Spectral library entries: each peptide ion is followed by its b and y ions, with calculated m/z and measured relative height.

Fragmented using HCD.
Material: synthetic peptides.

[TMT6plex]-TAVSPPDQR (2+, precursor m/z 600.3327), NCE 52
303.1775 / 100 "y2"
402.2550 / 60 "b2"
175.1190 / 44 "y1"
331.2179 / 35 "b1"
501.3234 / 33 "b3"
588.3555 / 22 "b4"
612.3100 / 7 "y5"
699.3420 / 3 "y6"
515.2573 / 2 "y4"

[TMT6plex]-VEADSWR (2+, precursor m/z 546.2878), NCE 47
175.1190 / 100 "y1"
448.2303 / 78 "y3"
644.3453 / 58 "b4"
458.2812 / 38 "b2"
329.2386 / 31 "b1"
529.3184 / 15 "b3"
361.1983 / 12 "y2"
731.3773 / 11 "b5"
634.2944 / 9 "y5"
763.3369 / 4 "y6"
563.2573 / 3 "y4"

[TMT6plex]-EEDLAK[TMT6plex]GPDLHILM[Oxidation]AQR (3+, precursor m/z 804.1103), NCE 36
707.3849 / 100 "b9^2+"
603.2823 / 53 "b3"
832.4564 / 38 "b11^2+"
175.1190 / 28 "y1"
763.9269 / 28 "b10^2+"
572.8344 / 25 "b6^2+"
601.3451 / 13 "b7^2+"
787.4035 / 13 "b5"
888.9985 / 13 "b12^2+"
359.2128 / 11 "b1"
716.3664 / 11 "b4"
997.5612 / 11 "y8"
945.5405 / 9 "b13^2+"
1266.6624 / 9 "y11"
374.2146 / 8 "y3"
488.2554 / 8 "b2"
747.4182 / 8 "y6"
904.5244 / 8 "y14^2+"
634.3341 / 6 "y5"
1118.6061 / 6 "b16^2+"
303.1775 / 4 "y2"
812.4637 / 4 "y12^2+"
884.4771 / 4 "y7"
1413.7626 / 4 "b9"
1026.5591 / 2 "y16^2+"
1054.5768 / 2 "b15^2+"
1144.6614 / 2 "b6"
1201.6829 / 2 "b7"
1209.6409 / 2 "y10"

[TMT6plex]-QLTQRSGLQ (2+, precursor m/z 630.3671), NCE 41
358.2288 / 100 "b1"
147.0764 / 74 "y1"
471.3128 / 43 "b2"
572.3605 / 42 "b3"
902.5054 / 40 "y8"
700.4191 / 32 "b4"
428.7637 / 26 "b5^2+"
789.4213 / 26 "y7"
500.7905 / 21 "b7^2+"
260.1605 / 16 "y2"
557.3325 / 16 "b8^2+"
688.3737 / 14 "y6"
560.3151 / 10 "y5"

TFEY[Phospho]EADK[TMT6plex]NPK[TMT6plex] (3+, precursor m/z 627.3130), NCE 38
473.3285 / 100 "y2"
472.8183 / 50 "y4^2+"
565.8503 / 39 "y6^2+"
249.1234 / 38 "b2"
630.3716 / 36 "y7^2+"
751.8865 / 32 "y8^2+"
530.3318 / 26 "y5^2+"
376.2757 / 22 "y1"
816.4078 / 18 "y9^2+"
587.3714 / 12 "y3"
378.1660 / 10 "b3"
237.1679 / 7 "y2^2+"
621.1956 / 5 "b4"
889.9420 / 2 "y10^2+"

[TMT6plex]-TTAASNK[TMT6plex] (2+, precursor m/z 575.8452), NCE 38
820.4726 / 100 "y6"
331.2179 / 96 "b1"
376.2757 / 88 "y1"
577.3507 / 88 "y3"
574.3398 / 83 "b4"
503.3027 / 78 "b3"
648.3878 / 69 "y4"
719.4249 / 56 "y5"
432.2656 / 46 "b2"
661.3718 / 41 "b5"
775.4147 / 34 "b6"
490.3187 / 32 "y2"